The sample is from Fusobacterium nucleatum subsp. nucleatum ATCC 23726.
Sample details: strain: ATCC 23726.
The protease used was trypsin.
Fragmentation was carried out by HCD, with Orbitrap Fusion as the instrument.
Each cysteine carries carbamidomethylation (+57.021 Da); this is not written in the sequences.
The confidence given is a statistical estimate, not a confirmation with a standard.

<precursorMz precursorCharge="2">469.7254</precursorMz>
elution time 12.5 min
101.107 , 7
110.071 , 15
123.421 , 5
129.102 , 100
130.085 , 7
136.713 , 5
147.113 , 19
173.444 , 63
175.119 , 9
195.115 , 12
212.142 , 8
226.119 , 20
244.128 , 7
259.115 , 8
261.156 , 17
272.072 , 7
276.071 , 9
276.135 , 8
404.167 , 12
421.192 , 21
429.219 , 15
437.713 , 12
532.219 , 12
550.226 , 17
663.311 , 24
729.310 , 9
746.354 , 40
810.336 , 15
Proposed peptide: KM[+15.9949]IECNK
Chance of being right: 99%
Modified residues: oxidation on M2
Molecular formula: C37H67N11O13S2
Monoisotopic mass: 937.4361 Da
Precursor error: +0.1 ppm
Share of listed intensity explained: 54%
Cleavages seen: 6 of 6
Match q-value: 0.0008
Protein: Peptide chain release factor 1 (prfA, Q8R5W0)
Position in protein: 38-44
Organism: Fusobacterium nucleatum
Assignments:
  147.113 y1 +K
  261.156 y2 +N
  421.192 y3 +C
  550.226 y4 +E
  663.311 y5 +I
  810.336 y6 +M[+15.9949]
  276.135 b2 +KM[+15.9949]
  129.102 y1-H2O
  130.085 y1-NH3
  244.128 y2-NH3
  404.167 y3-NH3
  532.219 y4-H2O
  259.115 b2-NH3
  101.107 a1